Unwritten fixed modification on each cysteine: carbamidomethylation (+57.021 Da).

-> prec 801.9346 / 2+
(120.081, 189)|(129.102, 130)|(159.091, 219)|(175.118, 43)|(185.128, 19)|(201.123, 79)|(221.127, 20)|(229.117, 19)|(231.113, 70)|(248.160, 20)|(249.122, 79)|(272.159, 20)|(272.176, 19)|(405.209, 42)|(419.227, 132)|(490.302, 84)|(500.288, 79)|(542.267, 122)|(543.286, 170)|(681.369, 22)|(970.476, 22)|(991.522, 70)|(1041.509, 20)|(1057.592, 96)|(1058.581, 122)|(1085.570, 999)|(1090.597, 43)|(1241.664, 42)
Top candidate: FTLGVPGYLIHGSNK
Est. probability: 0.90
Alternatives: nothing close
Calculated mass: 1601.8566 Da; Cleavages seen: 6 of 14; Protein's organism: Pseudomonas putida; Neutral mass: 1601.855 Da; Order not fixed by the main ion series: F1-T2, P6-I10, G12-K15
Peaks accounted for:
- imm F, 120.081
- y1-18, 129.102
- a2, 221.127
- b2-18, 231.113
- b2, 249.122
- int. TLG, 272.159
- y4, 405.209
- b4, 419.227
- b5-18, 500.288
- y5, 542.267
- y10^2+, 543.286
- int. PGYLIH, 681.369
- y10, 1085.570
- y12, 1241.664

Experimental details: Material from Pseudomonas putida KT2440 was analysed. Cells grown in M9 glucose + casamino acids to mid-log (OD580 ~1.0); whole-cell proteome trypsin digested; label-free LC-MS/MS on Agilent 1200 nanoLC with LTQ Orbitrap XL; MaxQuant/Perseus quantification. Recorded for this sample: strain: PaW85 (KT2440 isogenic); material: whole cells; genotype: rluA deletion; medium: M9 glucose + casamino acids; time: mid-log phase. Proteins were proteolysed with trypsin. Mass spectrometer: LTQ Orbitrap XL.